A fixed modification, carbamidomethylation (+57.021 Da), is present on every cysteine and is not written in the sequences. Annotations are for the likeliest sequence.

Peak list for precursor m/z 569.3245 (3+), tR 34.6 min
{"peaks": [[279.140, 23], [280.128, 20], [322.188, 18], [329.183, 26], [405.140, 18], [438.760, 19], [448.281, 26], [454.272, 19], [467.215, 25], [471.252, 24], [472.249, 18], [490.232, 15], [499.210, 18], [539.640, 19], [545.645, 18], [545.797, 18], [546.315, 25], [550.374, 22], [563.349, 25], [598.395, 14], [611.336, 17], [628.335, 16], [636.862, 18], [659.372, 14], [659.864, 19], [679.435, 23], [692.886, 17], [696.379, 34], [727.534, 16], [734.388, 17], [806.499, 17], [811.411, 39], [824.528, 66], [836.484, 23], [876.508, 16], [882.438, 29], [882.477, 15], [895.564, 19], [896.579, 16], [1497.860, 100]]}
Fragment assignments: 824.528 [y(7)], 895.564 [y(8) +A], 448.281 [y(8)^2], 692.886 [y(12)^2], 1497.860 [y(13) +L], 545.645 [y(14)^3 +H], 322.188 [b(3) +AHL], 696.379 [b(6) +LFN], 811.411 [b(7) +D], 882.438 [b(8) +A], 659.372 [b(12)^2], 806.499 [y(7)-H2O], 545.797 [b(10)-NH3^2], 490.232 [int LFND]
Leading candidate: AHLLFNDAPKPLLEK 75%
Neutral mass: 1704.952 Da

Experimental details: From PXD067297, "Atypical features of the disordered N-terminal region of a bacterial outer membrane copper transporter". Sample: Caulobacter vibrioides NA1000. Sample details: strain: NA1000; medium: PYE. Digested with trypsin. The instrument in this experiment was timsTOF Pro.